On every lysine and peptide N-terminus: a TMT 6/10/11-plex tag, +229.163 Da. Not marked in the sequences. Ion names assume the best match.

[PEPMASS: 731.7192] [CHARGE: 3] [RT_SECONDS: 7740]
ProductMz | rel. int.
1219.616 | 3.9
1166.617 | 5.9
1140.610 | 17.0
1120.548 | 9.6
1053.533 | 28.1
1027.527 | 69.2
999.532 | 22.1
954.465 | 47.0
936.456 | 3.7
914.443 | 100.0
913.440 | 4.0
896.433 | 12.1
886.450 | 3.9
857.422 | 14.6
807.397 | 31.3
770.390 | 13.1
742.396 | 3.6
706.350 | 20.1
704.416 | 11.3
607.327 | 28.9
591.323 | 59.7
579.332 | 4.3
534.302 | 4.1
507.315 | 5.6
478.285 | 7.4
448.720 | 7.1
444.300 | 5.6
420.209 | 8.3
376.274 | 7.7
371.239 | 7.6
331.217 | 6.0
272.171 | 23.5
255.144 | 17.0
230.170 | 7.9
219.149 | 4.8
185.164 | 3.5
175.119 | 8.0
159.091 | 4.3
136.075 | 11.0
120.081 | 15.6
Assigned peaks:
175.119 y1 +R
272.171 y2 +P
371.239 y3 +V
534.302 y4 +Y
591.323 y5 +G
706.350 y6 +D
807.397 y7 +T
954.465 y8 +F
1053.533 y9 +V
1166.617 y10 +I
331.217 b1 +T
478.285 b2 +F
607.327 b3 +E
770.390 b4 +Y
857.422 b5 +S
914.443 b6 +G
1027.527 b7 +L
1140.610 b8 +I
255.144 y2-NH3
936.456 y8-H2O
896.433 b6-H2O
579.332 a3
742.396 a4
886.450 a6
999.532 a7
120.081 imm. F
136.075 imm. Y
230.170 whole tag
Sequence: TFEYSGLIVFTDGYVPR
Posterior probability: 99%
Modified residues: only the fixed ones
Molecular formula: C101[13C]4H154N21[15N]O29
Source protein: LD23292p (Mcr, Q9VLT3)

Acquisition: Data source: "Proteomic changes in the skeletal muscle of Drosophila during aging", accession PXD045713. Taxon: Drosophila melanogaster. Recorded for this sample: run type: fraction series; strain: w1118; material: thorax (skeletal muscle), male; mixed conditions: age 1 week and 8 weeks; fraction: 2. The protease here was trypsin. Spectra were recorded on Orbitrap Fusion using HCD fragmentation.